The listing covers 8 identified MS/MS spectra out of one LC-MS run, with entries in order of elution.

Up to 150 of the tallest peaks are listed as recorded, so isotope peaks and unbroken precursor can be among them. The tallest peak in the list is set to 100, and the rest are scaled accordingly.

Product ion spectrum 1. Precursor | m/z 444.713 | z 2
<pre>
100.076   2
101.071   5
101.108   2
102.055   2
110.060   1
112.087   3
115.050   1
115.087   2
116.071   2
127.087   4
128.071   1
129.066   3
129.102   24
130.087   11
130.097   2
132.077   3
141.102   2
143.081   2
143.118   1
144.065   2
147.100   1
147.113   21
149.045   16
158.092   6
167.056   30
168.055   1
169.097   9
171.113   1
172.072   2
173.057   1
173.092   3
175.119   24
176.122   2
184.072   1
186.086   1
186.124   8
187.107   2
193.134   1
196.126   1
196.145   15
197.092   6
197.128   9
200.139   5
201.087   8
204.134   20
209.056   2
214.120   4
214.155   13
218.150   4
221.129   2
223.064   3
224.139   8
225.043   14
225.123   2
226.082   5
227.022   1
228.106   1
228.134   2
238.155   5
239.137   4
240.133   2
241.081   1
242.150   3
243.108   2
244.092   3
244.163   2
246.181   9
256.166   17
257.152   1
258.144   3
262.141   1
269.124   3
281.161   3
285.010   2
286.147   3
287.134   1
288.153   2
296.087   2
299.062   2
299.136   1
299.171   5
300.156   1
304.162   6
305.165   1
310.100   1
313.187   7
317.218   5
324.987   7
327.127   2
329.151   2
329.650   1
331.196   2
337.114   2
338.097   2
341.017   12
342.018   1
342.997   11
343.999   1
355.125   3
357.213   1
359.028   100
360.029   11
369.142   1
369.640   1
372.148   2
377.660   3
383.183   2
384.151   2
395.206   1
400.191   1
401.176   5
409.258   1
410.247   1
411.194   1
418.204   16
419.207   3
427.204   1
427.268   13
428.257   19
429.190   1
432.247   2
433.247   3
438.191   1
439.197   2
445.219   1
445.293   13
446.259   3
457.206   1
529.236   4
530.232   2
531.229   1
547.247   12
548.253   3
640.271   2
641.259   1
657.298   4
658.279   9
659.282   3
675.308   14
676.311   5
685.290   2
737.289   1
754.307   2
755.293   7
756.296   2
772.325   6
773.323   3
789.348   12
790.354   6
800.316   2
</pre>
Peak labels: y1 175.119, y2 304.162, y3 418.204, y4 547.247, y5 675.308, y6 789.348, b2 214.120, y1-17 158.092, y2-17 287.134, y3-18 400.191, y3-17 401.176, y4-18 529.236, y5-18 657.298, y5-17 658.279, y5-18^2 329.151, y6-17 772.325, b2-17 197.092, a2 186.124, internal-NQE 372.148, immonium Q 101.071, immonium E 102.055, immonium R-17 112.087, y1 iso1 176.122, y2 iso1 305.165, y5-18^2 iso1 329.650, y3 iso1 419.207, y4 iso1 548.253, y5-17 iso1 659.282, y5 iso1 676.311, y6-17 iso1 773.323, y6 iso1 790.354
Shortlist:
- VNQENER, 99%
Molecular formula: C34H57N13O15 | Observed mass: 887.411 Da

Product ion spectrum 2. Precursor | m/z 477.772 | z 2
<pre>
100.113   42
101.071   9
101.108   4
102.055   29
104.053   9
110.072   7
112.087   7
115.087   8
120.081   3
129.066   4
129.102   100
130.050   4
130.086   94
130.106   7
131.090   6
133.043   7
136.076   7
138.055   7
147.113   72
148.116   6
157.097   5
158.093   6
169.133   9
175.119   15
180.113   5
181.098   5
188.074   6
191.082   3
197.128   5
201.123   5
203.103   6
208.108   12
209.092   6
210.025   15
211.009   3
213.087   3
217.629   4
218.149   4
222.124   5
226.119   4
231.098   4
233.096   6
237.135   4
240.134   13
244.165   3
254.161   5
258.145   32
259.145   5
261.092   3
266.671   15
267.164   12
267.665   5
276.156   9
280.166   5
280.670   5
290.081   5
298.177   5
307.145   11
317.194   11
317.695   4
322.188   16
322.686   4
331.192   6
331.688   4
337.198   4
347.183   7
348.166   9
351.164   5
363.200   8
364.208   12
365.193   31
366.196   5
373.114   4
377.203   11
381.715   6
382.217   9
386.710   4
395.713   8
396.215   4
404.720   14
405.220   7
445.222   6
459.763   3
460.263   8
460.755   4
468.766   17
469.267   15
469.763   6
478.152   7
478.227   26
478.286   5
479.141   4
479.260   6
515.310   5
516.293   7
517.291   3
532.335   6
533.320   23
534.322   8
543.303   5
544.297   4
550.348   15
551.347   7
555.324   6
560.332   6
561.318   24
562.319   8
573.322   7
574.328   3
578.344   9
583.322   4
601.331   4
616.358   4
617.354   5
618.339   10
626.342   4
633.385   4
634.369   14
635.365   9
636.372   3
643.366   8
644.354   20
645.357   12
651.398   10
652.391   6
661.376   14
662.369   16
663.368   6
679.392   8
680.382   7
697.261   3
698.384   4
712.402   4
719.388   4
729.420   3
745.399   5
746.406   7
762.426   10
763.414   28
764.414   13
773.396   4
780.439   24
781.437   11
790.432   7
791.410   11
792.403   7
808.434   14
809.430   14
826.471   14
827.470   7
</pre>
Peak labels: y1 147.113, y2 276.156, y3 377.203, y5 573.322, y6 729.420, y7 826.471, b2 226.119, b3 382.217, b5 578.344, b6 679.392, b7 808.434, b7^2 404.720, y1-18 129.102, y1-17 130.086, y2-18 258.145, y5-18 555.324, y6-17 712.402, b2-18 208.108, b2-17 209.092, b3-18 364.208, b3-17 365.193, b5-18 560.332, b5-17 561.318, b5-18^2 280.670, b6-18 661.376, b6-17 662.369, b6-18^2 331.192, b6-17^2 331.688, b7-18 790.432, b7-17 791.410, b7-18^2 395.713, a1 101.071, a5 550.348, a6 651.398, a7 780.439, parent-18^2 468.766, internal-PV-28 169.133, internal-PV 197.128, internal-VT 201.123, internal-TE-28 203.103, internal-TE-18 213.087, internal-TE 231.098, internal-PR 254.161, internal-PVT-18 280.166, internal-PVT 298.177, immonium K 101.108, immonium E 102.055, immonium R-17 112.087, y1-18 iso1 130.106, y1-17 iso1 131.090, y1 iso1 148.116, y2-18 iso1 259.145, b3-17 iso1 366.196, b7-18^2 iso1 396.215, b7^2 iso1 405.220, parent-18^2 iso1 469.267, a5 iso1 551.347, b5-17 iso1 562.319, y5 iso1 574.328, b6-17 iso1 663.368, a7 iso1 781.437, b7 iso1 809.430, y7 iso1 827.470
Shortlist:
- QPRPVTEK, 98%
Molecular formula: C41H71N13O13 | Observed mass: 953.529 Da

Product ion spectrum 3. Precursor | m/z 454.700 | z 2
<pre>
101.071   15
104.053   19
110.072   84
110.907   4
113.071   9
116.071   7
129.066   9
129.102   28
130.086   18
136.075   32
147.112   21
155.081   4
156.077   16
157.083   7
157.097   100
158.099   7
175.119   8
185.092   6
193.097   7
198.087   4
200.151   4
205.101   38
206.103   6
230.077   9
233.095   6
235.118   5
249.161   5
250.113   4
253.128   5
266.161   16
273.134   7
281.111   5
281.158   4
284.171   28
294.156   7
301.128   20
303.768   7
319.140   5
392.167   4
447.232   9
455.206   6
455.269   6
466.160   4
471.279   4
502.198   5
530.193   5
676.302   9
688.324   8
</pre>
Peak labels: y1 147.112, y2 284.171, y3 447.232, y5 676.302, b2 233.095, y1-18 129.102, y1-17 130.086, y2-18 266.161, a2 205.101, a3 319.140, internal-ND 230.077, internal-YH-28 273.134, internal-YH 301.128, immonium M 104.053, immonium H 110.072, immonium Y 136.075, a2 iso1 206.103
Shortlist:
- TMNDYHK, 90%
Molecular formula: C38H57N11O13S | Observed mass: 907.385 Da

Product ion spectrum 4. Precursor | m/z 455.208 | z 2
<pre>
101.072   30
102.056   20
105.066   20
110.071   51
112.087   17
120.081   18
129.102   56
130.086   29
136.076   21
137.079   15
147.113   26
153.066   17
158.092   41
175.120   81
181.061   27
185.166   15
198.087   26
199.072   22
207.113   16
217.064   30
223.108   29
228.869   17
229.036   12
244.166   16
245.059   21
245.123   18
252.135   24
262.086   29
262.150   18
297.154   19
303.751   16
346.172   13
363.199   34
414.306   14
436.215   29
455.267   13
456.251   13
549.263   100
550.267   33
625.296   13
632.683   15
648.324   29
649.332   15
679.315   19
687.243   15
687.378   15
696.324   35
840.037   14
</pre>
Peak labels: y1 175.120, y2 262.150, y3 363.199, y5 549.263, y6 648.324, b2 262.086, y1-17 158.092, y2-17 245.123, y3-17 346.172, b2-64 198.087, b2-17 245.059, b3-64 297.154, immonium E 102.056, immonium R-17 112.087, y5 iso1 550.267, y6 iso1 649.332
Shortlist:
- M(ox)NVGETSR, 99%
Molecular formula: C34H60N12O15S | Observed mass: 908.401 Da

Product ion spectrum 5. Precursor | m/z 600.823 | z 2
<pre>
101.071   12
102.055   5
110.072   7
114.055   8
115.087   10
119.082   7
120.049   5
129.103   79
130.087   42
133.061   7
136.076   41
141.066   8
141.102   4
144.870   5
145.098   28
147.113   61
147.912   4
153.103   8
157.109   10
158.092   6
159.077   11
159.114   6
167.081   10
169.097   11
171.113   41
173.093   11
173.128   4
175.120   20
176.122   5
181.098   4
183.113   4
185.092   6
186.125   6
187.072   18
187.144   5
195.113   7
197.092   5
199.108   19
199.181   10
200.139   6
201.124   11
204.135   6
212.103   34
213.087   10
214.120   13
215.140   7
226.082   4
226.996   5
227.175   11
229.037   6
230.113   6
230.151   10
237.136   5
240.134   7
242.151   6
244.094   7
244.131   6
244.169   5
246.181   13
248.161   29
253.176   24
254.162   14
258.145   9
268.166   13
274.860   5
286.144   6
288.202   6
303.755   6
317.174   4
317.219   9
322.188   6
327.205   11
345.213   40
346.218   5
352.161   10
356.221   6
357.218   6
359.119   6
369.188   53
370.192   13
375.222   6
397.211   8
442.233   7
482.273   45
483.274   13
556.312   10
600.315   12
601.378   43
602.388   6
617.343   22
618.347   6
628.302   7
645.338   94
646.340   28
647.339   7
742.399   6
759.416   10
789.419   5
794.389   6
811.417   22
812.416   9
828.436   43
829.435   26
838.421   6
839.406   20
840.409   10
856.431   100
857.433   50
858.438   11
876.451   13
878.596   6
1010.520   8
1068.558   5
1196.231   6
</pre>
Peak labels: y1 147.113, y2 248.161, y3 345.213, y5 556.312, b2 254.162, b3 369.188, b4 482.273, b5 645.338, b6 742.399, b7 856.431, y1-18 129.103, y1-17 130.087, y2-18 230.151, y3-18 327.205, y4-17 442.233, b2-17 237.136, b3-17 352.161, b5-17 628.302, b7-18 838.421, b7-17 839.406, a5 617.343, a7 828.436, internal-PT-28 171.113, internal-PT-18 181.098, internal-PD-28 185.092, internal-PT 199.108, internal-PN 212.103, internal-PD 213.087, immonium Y 136.076, y3 iso1 346.218, b3 iso1 370.192, b4 iso1 483.274, a5 iso1 618.347, b5 iso1 646.340, b5 iso2 647.339, a7 iso1 829.435, b7-17 iso1 840.409, b7 iso1 857.433, b7 iso2 858.438
Shortlist:
- RPDIYPNPTK, 99%
Molecular formula: C54H85N15O16 | Observed mass: 1199.631 Da

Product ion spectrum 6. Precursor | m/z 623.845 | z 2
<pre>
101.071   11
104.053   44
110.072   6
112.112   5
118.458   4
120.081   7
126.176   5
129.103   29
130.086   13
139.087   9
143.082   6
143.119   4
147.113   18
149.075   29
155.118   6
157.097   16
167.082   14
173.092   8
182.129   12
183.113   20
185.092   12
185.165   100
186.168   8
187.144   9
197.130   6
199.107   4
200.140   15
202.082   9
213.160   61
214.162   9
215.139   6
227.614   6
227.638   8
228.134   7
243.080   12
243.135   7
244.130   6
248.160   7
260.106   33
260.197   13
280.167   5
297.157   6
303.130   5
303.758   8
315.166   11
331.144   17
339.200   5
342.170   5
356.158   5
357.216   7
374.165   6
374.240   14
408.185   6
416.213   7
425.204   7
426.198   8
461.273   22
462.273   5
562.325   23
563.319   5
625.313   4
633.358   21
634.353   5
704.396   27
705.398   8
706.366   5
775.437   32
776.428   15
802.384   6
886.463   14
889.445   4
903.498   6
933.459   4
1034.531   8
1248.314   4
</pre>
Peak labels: y1 147.113, y2 260.197, y3 374.240, y4 461.273, y5 562.325, y6 633.358, y7 704.396, y8 775.437, y9 903.498, y10 1034.531, b2 213.160, y1-18 129.103, y1-17 130.086, y3-17 357.216, y9-17 886.463, a2 185.165, internal-AA 143.082, internal-AT 173.092, internal-NL-28 200.140, internal-SN 202.082, internal-NL 228.134, internal-AAT 244.130, internal-MQ 260.106, internal-SNL-18 297.157, internal-TSN 303.130, internal-SNL 315.166, internal-MQA 331.144, internal-ATSN 374.165, internal-TSNL 416.213, immonium Q 101.071, immonium M 104.053, a2 iso1 186.168, b2 iso1 214.162, y4 iso1 462.273, y7 iso1 705.398
Shortlist:
- IVMQAAATSNLK, 99%
Molecular formula: C53H95N15O17S | Observed mass: 1245.675 Da

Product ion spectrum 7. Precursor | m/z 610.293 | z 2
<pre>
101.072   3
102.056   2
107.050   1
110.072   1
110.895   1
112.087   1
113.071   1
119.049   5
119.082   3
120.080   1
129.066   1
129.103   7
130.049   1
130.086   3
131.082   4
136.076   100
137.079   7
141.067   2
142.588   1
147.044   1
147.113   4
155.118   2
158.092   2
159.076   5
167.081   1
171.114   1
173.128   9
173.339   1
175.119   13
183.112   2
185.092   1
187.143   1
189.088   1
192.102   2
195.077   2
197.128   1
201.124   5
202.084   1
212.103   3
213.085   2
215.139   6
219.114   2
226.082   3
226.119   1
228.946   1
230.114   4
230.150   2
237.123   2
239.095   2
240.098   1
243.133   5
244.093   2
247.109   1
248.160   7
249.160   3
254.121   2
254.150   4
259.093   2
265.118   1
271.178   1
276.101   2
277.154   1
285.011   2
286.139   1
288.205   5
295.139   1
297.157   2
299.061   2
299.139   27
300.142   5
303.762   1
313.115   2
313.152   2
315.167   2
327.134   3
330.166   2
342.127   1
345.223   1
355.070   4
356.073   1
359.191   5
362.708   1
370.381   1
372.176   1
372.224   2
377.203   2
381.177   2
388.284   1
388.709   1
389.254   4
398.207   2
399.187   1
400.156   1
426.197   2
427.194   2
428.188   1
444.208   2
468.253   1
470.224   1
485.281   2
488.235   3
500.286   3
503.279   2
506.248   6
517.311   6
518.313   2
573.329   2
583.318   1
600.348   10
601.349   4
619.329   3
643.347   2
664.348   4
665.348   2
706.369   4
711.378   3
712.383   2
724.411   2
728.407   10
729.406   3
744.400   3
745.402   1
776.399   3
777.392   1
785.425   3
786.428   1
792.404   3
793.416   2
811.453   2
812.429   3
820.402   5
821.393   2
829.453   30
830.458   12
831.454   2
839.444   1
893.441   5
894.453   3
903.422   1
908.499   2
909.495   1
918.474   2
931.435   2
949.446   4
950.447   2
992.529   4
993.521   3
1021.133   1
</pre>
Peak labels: y1 175.119, y2 288.205, y3 389.254, y4 517.311, y5 664.348, y6 792.404, y7 893.441, b2 327.134, b3 428.188, y1-17 158.092, y2-17 271.178, y3-17 372.224, y4-17 500.286, y5-64 600.348, y6-64 728.407, y7-64 829.453, a2 299.139, immonium Q 101.072, immonium R-17 112.087, immonium Y 136.076, immonium Y iso1 137.079, a2 iso1 300.142, y4 iso1 518.313, y5-64 iso1 601.349, y5 iso1 665.348, y6-64 iso1 729.406, y7-64 iso1 830.458, y7-64 iso2 831.454
Shortlist:
- YYTQM(ox)QTIR, 99%
Molecular formula: C53H82N14O17S | Observed mass: 1218.571 Da

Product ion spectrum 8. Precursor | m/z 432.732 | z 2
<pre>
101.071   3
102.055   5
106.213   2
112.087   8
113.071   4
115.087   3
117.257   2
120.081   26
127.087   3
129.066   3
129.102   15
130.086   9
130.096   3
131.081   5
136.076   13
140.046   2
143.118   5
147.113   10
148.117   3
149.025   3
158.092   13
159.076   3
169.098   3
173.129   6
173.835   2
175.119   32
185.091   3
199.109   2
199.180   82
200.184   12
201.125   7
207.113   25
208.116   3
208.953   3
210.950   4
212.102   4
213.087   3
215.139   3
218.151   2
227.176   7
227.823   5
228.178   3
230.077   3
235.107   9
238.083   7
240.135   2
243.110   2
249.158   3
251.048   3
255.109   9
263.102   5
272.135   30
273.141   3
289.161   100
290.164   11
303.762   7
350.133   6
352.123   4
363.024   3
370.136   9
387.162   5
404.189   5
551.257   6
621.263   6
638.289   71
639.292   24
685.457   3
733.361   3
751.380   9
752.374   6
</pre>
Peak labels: y1 175.119, y2 289.161, y3 404.189, y4 551.257, y5 638.289, y6 751.380, b2 227.176, y1-17 158.092, y2-17 272.135, y3-17 387.162, y5-17 621.263, y6-18 733.361, a2 199.180, internal-IS-28 173.129, internal-IS 201.125, internal-SF-28 207.113, internal-DN 230.077, internal-SF 235.107, internal-FD 263.102, internal-SFD 350.133, immonium R-17 112.087, immonium F 120.081, a2 iso1 200.184, internal-SF-28 iso1 208.116, b2 iso1 228.178, y2-17 iso1 273.141, y2 iso1 290.164, y5 iso1 639.292
Shortlist:
- LISFDNR, 99%
Molecular formula: C38H61N11O12 | Observed mass: 863.449 Da

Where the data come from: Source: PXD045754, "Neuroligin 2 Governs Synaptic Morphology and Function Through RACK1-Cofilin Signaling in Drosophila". Sample from Drosophila melanogaster. The study asks how Drosophila Neuroligin 2 (DNlg2) controls F-actin assembly at the neuromuscular junction. Mass spectrometry was used to find DNlg2-interacting proteins. One experiment used GFP-Trap pull-down of EGFP-tagged DNlg2 against a GFP-only control. The other used GST pull-downs of the extracellular and intracellular DNlg2 fragments incubated with adult fly head lysate. The sample: extract: affinity pull-down. Protease: trypsin. How were the spectra acquired? On Q Exactive, using HCD.